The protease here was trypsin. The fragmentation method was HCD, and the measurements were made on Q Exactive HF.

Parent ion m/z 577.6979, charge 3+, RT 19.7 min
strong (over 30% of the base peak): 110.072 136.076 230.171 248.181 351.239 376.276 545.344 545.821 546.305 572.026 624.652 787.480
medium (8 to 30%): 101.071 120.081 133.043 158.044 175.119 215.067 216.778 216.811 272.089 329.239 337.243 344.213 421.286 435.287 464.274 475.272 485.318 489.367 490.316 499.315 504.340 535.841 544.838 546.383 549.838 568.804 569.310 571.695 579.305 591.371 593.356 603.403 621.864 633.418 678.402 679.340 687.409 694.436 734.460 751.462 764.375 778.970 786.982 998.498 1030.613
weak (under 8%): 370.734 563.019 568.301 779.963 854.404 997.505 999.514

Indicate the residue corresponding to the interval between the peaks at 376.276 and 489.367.
The difference is 113.091, which corresponds to leucine or isoleucine (L/I), residue mass 113.084.

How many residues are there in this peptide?
Number of residues: 10.

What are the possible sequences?
[TMT6plex]-NK[TMT6plex]PAQTSGLK[TMT6plex]
Est. probability: 99%

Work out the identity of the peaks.
whole tag 230.171
y(1) 376.276
precursor-NH3 3+ 572.026
b(2) 2+ 351.239
b(5) 2+ 499.315
y(8) 1030.613
y(5) 734.460
y(4) 633.418
b(6) 2+ 549.838
b(4) 2+ 435.287
b(5)-H2O 2+ 490.316
precursor-H2O 3+ 571.695
b(1) 344.213
b(7) 2+ 593.356
y(3) 546.383
b(8) 2+ 621.864
y(9) 2+ 694.436
imm Q 101.071
y(2) 489.367
b(9) 2+ 678.402

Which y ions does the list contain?
y1, y2, y3, y4, y5, y8 and y9.

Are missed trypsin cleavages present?
Missed cleavages: none.